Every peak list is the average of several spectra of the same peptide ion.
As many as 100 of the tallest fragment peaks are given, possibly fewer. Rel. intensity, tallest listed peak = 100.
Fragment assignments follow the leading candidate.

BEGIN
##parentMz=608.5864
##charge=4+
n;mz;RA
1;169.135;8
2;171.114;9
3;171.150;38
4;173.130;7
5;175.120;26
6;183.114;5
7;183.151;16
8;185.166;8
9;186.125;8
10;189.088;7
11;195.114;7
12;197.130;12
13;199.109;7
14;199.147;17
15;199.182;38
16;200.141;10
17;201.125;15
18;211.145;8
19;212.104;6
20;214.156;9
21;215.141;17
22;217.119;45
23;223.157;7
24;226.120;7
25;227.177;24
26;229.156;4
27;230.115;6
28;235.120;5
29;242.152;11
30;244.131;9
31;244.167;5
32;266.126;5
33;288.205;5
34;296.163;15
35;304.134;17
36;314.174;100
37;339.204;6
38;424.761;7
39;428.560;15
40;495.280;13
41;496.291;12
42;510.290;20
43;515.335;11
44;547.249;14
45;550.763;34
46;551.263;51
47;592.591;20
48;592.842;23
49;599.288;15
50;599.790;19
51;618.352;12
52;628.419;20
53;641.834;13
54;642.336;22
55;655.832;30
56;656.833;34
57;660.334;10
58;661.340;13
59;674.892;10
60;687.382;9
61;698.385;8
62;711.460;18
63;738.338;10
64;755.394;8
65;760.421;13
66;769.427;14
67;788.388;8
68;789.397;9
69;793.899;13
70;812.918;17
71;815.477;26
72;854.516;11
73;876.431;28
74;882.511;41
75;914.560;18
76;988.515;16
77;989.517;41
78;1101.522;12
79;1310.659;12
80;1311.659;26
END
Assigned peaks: 175.12 y1 +R | 288.21 y2 +L | 515.34 y4 +NL | 628.42 y5 +L | 989.52 y17^2 | 227.18 b2 +LI | 698.39 b6 | 769.43 b7 +A | 882.51 b8 +L | 510.29 b9^2 +H | 760.42 b14^2 | 711.46 y6-CH4SO | 641.83 y11-NH3^2 | 687.38 b13-H2O^2 | 199.18 a2 | 854.52 a8 | 592.59 precursor-CH4SO^4 | 296.16 internal-EAL-H2O | 314.17 internal-EAL | 592.84 precursor-CH4SO^4 13C
Best candidate: LIARDEALHLTGTQHM[+15.9949]LNLLR, 99%
Elemental formula: C105H179N33O31S | Monoisotopic mass: 2430.3165 Da | Matched intensity: 35% | Protein: Ribonucleoside-diphosphate reductase 1 subunit beta (nrdB, P69924) | Residues: 234-254 | Taxon: Escherichia coli | Order not shown by the fragments: A3-R4, D5-E6, L10-Q14, H15-M16, N18-L19

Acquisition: The sample originates from Escherichia coli. Fragmentation | HCD.